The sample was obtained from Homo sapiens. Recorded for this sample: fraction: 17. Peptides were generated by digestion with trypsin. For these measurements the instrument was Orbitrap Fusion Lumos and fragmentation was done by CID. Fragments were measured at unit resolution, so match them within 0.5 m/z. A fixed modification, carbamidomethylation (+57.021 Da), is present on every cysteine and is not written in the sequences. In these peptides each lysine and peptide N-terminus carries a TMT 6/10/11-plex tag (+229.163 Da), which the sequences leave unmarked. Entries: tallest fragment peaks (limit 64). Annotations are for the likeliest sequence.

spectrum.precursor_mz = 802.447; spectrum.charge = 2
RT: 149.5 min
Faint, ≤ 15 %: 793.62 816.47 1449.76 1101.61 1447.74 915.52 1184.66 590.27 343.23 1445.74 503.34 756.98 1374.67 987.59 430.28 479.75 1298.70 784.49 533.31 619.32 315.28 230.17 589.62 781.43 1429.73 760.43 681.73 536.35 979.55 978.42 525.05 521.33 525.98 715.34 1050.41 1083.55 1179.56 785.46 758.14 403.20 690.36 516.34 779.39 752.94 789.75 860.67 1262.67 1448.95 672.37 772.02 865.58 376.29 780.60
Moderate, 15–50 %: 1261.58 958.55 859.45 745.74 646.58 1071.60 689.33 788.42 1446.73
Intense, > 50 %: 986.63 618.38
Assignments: 533.31 y4, 816.47 y7 +AVL, 915.52 y8 +V, 986.63 y9 +A, 1101.61 y10 +D, 1261.58 y11 +C, 343.23 b1 +L, 503.34 b2 +C, 618.38 b3 +D, 689.33 b4 +A, 788.42 b5 +V, 859.45 b6 +A, 958.55 b7 +V, 1071.60 b8 +L, 1184.66 b9 +L, 1298.70 b10 +N, 1429.73 b11 +M, 403.20 y3-NH3, 516.34 y4-NH3, 1083.55 y10-H2O, 672.37 b4-NH3, 315.28 a1, 590.27 a3, 760.43 a5, 793.62 parent-H2O 2+, 619.32 b3 isotope, 690.36 b4 isotope, 987.59 y9 isotope, 1262.67 y11 isotope
Rank 1: LCDAVAVLLNMR
Confidence: very high
Formula: C66[13C]4H123N18[15N]O19S2; Explained intensity: 69%; Bond coverage: 11 of 11; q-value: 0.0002